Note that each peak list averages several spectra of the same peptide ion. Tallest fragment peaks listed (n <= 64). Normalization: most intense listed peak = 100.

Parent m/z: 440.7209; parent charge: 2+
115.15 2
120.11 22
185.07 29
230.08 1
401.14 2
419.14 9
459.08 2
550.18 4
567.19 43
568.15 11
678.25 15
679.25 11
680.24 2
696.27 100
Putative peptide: AIEMFNR - fairly high
Modified residues: none | Share of listed intensity explained: 92% | Residues whose order the peaks leave open: A1-I2, M4-R7
Labelled peaks: [(567.19, "y4"), (696.27, "y5 +E"), (185.07, "b2 +AI"), (419.14, "y3-NH3"), (550.18, "y4-NH3"), (678.25, "y5-H2O or a6"), (120.11, "imm. F"), (568.15, "y4+i")]

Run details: The sample derives from Zea mays. Tandem mass spectra were obtained by HCD. Expect fragment mass errors of up to 0.5 m/z.